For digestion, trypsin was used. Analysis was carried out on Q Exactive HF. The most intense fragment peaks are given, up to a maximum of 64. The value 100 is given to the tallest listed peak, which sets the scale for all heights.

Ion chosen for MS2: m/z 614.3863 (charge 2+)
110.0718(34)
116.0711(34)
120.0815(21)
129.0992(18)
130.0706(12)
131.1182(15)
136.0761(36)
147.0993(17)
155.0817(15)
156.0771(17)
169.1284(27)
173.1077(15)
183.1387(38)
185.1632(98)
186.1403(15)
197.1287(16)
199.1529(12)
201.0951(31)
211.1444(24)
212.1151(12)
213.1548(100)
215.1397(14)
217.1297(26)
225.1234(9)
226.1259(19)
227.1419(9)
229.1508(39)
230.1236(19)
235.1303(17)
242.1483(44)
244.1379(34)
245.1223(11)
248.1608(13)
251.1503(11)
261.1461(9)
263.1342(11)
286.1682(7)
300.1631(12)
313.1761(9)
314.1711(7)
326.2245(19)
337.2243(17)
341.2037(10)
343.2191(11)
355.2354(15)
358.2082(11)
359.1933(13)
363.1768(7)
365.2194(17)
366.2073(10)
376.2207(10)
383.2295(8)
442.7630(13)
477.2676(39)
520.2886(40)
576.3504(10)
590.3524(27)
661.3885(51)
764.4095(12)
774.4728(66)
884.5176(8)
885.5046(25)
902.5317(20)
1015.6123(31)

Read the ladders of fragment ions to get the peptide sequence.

The precursor appears at m/z 614.3863 with charge 2+; its neutral mass is 1226.758 Da.

y series, C-terminal end first, starting from the mass of water plus a proton (19.018):
y2 248.1608: +229.1430 = a gap that could be K + T
y3 376.2207: +128.0599 = Q
y4 477.2676: +101.0469 = T
y5 590.3524: +113.0848 = L/I
y6 661.3885: +71.0361 = A
y7 774.4728: +113.0843 = L/I
y8 902.5317: +128.0589 = Q
y9 1015.6123: +113.0806 = L/I
Difference between MH+ and the last y ion: 212.15 = a gap that could be L/I + V

Putting the steps together: <gap 212.15>LQLALTQ<gap 229.1430>. This is not a full sequence. Mass does not tell L from I, so L stands for either.

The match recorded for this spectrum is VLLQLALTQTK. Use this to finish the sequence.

212.15: VL, 212.152 by calculation
229.1430: TK, 229.143 by calculation
Its calculated mass is 1226.760 Da, and the precursor gives 1226.758.

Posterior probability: 0.99
Peak annotations:
185.1632  a2
248.1608  y2
355.2354  int LLQ
358.2082  y3-H2O
359.1933  y3-NH3
376.2207  y3
442.7630  y8-H2O 2+
477.2676  y4
590.3524  y5
661.3885  y6
774.4728  y7
884.5176  y8-H2O
885.5046  y8-NH3
902.5317  y8
1015.6123  y9